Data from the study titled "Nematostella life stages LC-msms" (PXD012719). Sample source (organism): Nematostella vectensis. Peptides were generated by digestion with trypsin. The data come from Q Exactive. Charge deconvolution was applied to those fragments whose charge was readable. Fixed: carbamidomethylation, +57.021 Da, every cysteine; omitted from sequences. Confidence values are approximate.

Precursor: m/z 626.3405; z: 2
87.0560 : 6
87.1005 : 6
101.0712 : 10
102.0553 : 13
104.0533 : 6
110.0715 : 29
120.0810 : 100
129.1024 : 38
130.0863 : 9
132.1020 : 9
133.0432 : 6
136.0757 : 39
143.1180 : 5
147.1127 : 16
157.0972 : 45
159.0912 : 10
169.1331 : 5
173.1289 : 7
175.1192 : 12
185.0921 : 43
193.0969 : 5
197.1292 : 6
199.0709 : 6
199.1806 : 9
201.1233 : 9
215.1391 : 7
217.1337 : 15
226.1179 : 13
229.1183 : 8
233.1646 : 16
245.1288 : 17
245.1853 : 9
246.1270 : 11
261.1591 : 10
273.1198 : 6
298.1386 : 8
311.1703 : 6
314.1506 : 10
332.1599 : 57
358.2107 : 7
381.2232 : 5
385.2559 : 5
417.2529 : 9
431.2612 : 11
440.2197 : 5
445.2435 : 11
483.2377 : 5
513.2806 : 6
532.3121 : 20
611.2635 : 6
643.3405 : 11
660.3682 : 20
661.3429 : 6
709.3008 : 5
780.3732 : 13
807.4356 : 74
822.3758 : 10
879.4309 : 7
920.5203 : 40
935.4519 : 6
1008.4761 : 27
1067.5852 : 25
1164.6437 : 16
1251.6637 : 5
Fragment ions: 147.11 (y1); 431.26 (y4); 532.31 (y5); 660.37 (y6); 807.44 (y7); 920.52 (y8); 1067.59 (y9); 1164.64 (y10); 185.09 (b2); 332.16 (b3); 445.24 (b4); 129.10 (y1-H2O); 130.09 (y1-NH3); 643.34 (y6-NH3); 314.15 (b3-H2O); 157.10 (a2); 417.25 (a4); 217.13 (PF-CO internal); 233.16 (FL-CO internal); 245.13 (PF internal); 261.16 (FL internal); 273.12 (TGN internal); 358.21 (PFL internal); 87.06 (immonium N); 101.07 (immonium Q); 120.08 (immonium F)
Candidate: SPFLFQTGNIK
Match probability: 99%
Modified residues: none | Formula: C59H90N14O16 | Calculated mass: 1250.6659 Da | Error: +0.4 ppm | Matched intensity: 64% | Backbone bonds with an ion: 8 of 10 | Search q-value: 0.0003 | Protein: Uncharacterized protein (NEMVEDRAFT_v1g100512, A7S133) | Observed mass: 1250.666 Da